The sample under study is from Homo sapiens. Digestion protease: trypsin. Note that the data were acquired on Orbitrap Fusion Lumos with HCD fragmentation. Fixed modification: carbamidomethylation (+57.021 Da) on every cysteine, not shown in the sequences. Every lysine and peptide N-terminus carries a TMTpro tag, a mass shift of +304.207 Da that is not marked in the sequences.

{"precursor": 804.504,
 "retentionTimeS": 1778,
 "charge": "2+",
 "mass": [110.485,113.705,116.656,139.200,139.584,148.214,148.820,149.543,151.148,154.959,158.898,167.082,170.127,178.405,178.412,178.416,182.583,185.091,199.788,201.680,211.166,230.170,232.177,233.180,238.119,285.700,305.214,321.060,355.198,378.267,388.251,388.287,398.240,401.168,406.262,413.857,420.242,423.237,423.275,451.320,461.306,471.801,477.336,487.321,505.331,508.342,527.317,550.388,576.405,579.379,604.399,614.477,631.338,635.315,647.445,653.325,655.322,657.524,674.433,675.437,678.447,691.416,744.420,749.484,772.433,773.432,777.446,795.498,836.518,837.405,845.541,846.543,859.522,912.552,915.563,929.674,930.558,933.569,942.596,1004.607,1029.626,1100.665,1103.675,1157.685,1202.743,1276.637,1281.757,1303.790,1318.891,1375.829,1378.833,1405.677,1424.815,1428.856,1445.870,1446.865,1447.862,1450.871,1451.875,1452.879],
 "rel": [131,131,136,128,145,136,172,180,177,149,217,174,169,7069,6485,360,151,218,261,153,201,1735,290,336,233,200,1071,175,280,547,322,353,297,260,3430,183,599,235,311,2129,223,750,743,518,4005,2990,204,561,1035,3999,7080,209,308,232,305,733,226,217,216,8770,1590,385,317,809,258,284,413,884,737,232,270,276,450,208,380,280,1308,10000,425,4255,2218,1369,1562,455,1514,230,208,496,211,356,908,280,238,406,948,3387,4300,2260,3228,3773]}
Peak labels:
internal-PS-H2O	167.082
internal-PS	185.091
tag ion	305.214
internal-VAPS	355.198
a1	378.267
b1	406.262
y1	451.320
a2	477.336
b2-H2O	487.321
b2	505.331
y2	508.342
a3	576.405
y3	579.379
b3	604.399
a4	647.445
b4	675.437
y4	678.447
y5	749.484
precursor-H2O^2	795.498
y6	836.518
b6	859.522
b7-H2O	912.552
y7-H2O	915.563
b7	930.558
y7	933.569
y8	1004.607
b8	1029.626
b9	1100.665
y9	1103.675
b10	1157.685
y10	1202.743
Leading candidate: TVVAPSAVAGK
Match confidence: 0.99
Other possibilities: none in contention
Modified residues: only the fixed ones; Formula: C60[13C]14H128N14[15N]4O20; Protein: NADH dehydrogenase [ubiquinone] 1 beta subcomplex subunit 11, mitochondrial (NDUFB11, Q9NX14); Residues: 36-46; Precursor neutral mass: 1606.993 Da